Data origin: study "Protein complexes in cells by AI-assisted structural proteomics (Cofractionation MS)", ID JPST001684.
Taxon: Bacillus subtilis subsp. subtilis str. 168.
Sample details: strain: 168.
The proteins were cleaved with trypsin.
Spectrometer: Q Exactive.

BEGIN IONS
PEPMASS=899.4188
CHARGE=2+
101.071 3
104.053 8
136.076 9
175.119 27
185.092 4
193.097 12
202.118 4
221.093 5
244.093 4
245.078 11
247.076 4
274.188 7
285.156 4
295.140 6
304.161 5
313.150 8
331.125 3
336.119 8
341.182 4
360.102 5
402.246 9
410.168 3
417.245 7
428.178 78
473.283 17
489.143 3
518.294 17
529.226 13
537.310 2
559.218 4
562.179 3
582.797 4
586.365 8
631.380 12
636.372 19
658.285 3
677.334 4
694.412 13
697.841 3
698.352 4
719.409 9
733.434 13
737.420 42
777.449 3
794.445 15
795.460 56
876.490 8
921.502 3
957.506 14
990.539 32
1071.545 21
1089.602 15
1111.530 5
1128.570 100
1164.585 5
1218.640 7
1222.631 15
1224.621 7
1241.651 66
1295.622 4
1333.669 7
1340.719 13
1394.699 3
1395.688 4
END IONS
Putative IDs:
#1 GYDEDEVNE[Methyl]FLAQVR: highly likely
Elemental formula: C78H116N20O29
Theoretical neutral mass: 1796.8217 Da
Precursor mass error: +0.7 ppm
Intensity explained: 24%
Cleavages seen: 13 of 14
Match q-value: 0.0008
Protein: Septum site-determining protein DivIVA (divIVA, P71021)
Protein positions: 19-33
Protein's organism: Bacillus subtilis
Stretches of unproven order: G1-Y2
Ions assigned: {"101.071": "imm(Q)", "136.076": "imm(Y)", "175.119": "y1", "193.097": "a2", "221.093": "b2", "274.188": "y2", "336.119": "b3", "360.102": "int DED", "402.246": "y3", "473.283": "y4", "489.143": "int DEDE", "562.179": "b5-H2O", "586.365": "y5", "733.434": "y6", "876.490": "y7", "990.539": "y8", "1089.602": "y9", "1218.640": "y10", "1333.669": "y11"}